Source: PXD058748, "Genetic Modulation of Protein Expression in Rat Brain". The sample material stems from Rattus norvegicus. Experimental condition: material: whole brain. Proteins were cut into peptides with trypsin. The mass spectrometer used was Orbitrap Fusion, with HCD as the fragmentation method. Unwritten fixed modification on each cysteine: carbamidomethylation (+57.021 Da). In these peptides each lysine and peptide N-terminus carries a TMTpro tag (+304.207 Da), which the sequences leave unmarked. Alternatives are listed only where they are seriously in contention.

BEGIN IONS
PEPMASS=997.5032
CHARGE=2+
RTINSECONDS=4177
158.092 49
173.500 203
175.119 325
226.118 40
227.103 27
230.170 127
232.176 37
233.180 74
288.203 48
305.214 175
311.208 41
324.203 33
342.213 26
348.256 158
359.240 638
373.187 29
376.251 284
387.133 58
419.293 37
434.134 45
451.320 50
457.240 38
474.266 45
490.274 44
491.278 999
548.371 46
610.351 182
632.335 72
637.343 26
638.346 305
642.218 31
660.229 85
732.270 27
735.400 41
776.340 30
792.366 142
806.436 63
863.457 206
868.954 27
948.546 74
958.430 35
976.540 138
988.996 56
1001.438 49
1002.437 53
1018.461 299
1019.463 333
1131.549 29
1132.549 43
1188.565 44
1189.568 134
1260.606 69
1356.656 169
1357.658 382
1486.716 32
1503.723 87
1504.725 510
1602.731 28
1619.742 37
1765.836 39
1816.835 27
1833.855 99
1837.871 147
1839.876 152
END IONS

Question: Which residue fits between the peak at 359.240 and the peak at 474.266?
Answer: Observed 115.026, residue mass 115.027, matched to aspartate (D).

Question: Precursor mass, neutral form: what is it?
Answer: 1992.992 Da, from (m/z − 1.00728) × 2.

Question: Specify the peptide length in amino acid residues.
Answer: 16 residues long.

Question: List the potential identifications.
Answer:
#1 ADFPAGIPECGTDALR [99%]

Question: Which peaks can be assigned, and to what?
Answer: y1-NH3 (158.092), y1 (175.119), int(PAG) (226.118), int(PE) (227.103), y2 (288.203), cleaved tag (305.214), y3-NH3 (342.213), a1 (348.256), y3 (359.240), int(FPAG) (373.187), b1 (376.251), int(PEC) (387.133), int(CGTD) (434.134), y4-NH3 (457.240), y4 (474.266), b2 (491.278), a3 (610.351), y6 (632.335), b3 (638.346), int(PECGTD) (660.229), b4 (735.400), y7 (792.366), b5 (806.436), b6 (863.457), a7 (948.546), b7 (976.540), parent-NH3++ (988.996), y9-NH3 (1001.438), y9-NH3 isotope (1002.437), y9 (1018.461), y9 isotope (1019.463), y10 (1131.549), y11 (1188.565), y13 (1356.656), y14 (1503.723)